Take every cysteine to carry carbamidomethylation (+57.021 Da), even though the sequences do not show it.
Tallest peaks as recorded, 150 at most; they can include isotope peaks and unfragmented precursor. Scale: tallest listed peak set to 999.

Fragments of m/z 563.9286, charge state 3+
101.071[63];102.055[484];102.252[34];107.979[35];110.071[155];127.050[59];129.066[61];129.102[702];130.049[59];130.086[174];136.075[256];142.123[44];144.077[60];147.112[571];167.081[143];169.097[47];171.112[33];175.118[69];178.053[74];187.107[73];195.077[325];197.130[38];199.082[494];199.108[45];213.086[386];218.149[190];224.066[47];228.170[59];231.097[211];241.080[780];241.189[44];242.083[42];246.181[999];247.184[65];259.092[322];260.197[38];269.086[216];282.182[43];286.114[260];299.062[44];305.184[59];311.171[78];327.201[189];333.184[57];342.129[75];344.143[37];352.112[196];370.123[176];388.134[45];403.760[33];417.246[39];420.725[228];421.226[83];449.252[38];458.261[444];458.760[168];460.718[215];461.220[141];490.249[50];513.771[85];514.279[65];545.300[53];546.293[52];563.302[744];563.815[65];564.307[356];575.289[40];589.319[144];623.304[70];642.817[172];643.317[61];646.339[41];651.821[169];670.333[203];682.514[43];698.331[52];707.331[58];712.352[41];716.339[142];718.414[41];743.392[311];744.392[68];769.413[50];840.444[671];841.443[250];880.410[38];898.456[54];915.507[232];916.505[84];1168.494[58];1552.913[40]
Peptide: EEEEEEPTKVEDVK [confident, 99%]
Modifications: none; Chemical formula: C70H112N16O32; Precursor mass error: +0.7 ppm; Matched intensity: 46%; Cleavages seen: 7 of 13; Source protein: Probable serine/threonine-protein kinase kinX (kinX, Q23915); Protein positions: 664-677; Protein's organism: Dictyostelium discoideum; Order not fixed by the main ion series: P7-K9, E11-D12
Peak identities:
ion	m/z
a1+	102.055
y1-H2O+	129.102
y1-NH3+	130.086
y1+	147.112
int(PT-CO)	171.112
int(PT)	199.108
y2-H2O+	228.170
a2+	231.097
b2-H2O+	241.080
b2-H2O+ iso1	242.083
y2+	246.181
y2+ iso1	247.184
b2+	259.092
int(PTK)	327.201
int(VED)	344.143
b3-H2O+	370.123
b3+	388.134
y8-H2O++	449.252
y8++	458.261
y8++ iso1	458.760
y4+	490.249
y9-H2O++	513.771
y5+	589.319
y11-H2O++	642.817
y11-H2O++ iso1	643.317
y11++	651.821
y12-H2O++	707.331
y12++	716.339
y8+	915.507
y8+ iso1	916.505

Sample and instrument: Species in the dataset: Dictyostelium discoideum and Salmonella enterica subsp. enterica serovar Typhimurium str. 14028S. The sample: fraction: gel slice 2. Cleavage enzyme: trypsin. Instrument and fragmentation method: Q Exactive, HCD.